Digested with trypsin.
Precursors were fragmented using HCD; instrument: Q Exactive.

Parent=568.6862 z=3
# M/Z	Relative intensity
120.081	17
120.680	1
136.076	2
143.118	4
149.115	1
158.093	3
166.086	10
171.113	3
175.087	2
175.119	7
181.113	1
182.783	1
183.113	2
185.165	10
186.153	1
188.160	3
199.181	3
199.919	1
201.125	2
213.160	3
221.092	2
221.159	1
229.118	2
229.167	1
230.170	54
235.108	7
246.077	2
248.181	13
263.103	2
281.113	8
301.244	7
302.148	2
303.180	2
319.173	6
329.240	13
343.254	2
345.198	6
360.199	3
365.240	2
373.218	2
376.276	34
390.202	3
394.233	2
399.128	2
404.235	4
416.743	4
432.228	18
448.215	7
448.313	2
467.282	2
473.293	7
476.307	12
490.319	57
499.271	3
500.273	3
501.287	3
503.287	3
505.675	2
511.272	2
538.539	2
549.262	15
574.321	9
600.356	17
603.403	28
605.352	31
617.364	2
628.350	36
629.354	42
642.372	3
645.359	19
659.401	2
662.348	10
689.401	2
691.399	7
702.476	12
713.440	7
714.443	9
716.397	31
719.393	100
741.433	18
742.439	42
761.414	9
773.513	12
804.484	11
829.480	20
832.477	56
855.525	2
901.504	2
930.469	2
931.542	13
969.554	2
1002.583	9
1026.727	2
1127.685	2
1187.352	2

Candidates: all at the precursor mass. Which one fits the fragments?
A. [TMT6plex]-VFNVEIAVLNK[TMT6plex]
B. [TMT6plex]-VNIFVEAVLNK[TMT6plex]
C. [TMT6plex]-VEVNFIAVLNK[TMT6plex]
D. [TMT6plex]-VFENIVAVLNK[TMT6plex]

Option D, [TMT6plex]-VFENIVAVLNK[TMT6plex].

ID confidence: 0.99
Identified fragments: 376.276: y1 +K[TMT6plex], 490.319: y2 +N, 603.403: y3 +L, 702.476: y4 +V, 773.513: y5 +A, 329.240: b1 +[TMT6plex]-V, 476.307: b2 +F, 605.352: b3 +E, 719.393: b4 +N, 832.477: b5 +I, 931.542: b6 +V, 1002.583: b7 +A, 473.293: y2-NH3, 301.244: a1, 448.313: a2, 691.399: a4, 804.484: a5, 143.118: int(VA-CO), 171.113: int(VA), 185.165: int(IV-CO), 213.160: int(IV), 120.081: F immonium, 230.170: whole tag
Looks chimeric with: [TMT6plex]-C[Carbamidomethyl]LAAALIVLTESGR (3+), giving 175.119: y1, 319.173: y3, 448.215: y4, 503.287: b2, 549.262: y5, 574.321: b3, 645.359: b4, 662.348: y6, 716.397: b5, 761.414: y7, 829.480: b6